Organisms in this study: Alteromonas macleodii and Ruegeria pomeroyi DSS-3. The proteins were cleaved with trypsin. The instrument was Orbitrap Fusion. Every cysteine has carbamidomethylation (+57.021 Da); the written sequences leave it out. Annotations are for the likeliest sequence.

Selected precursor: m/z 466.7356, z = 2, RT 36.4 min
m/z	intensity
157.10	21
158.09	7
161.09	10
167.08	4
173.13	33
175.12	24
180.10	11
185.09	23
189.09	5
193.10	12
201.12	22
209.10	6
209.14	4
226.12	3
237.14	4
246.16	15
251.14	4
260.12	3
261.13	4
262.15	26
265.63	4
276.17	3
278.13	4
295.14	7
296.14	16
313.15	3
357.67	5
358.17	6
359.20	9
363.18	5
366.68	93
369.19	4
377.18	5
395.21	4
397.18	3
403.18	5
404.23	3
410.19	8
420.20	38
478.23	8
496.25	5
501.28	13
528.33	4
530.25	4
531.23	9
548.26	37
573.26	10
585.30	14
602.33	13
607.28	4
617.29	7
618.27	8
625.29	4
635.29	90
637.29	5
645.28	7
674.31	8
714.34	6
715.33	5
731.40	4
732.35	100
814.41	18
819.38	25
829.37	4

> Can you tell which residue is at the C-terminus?
R, that is, arginine.

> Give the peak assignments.
175.12 [y(1) +R] | 363.18 [y(3) +GM] | 420.20 [y(4) +G] | 548.26 [y(5) +Q] | 635.29 [y(6) +S] | 732.35 [y(7) +P] | 366.68 [y(7)++] | 819.38 [y(8) +S] | 410.19 [y(8)++] | 201.12 [b(2) +IS] | 158.09 [y(1)-NH3] | 403.18 [y(4)-NH3] | 531.23 [y(5)-NH3] | 617.29 [y(6)-H2O] | 618.27 [y(6)-NH3] | 714.34 [y(7)-H2O] | 357.67 [y(7)-H2O++] | 358.17 [y(7)-NH3++] | 173.13 [a(2)] | 157.10 [int SP-CO] | 167.08 [int SP-H2O] | 185.09 [int SP] | 295.14 [int PSQ-H2O] | 313.15 [int PSQ]

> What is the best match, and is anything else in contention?
1. ISPSQGGMR (0.99)
Probably co-isolated: STASHVPDTPQTR [z=3] - 189.09 [b(2)] | 276.17 [y(2)] | 404.23 [y(3)] | 501.28 [y(4)] | 602.33 [y(5)] | 814.41 [y(7)]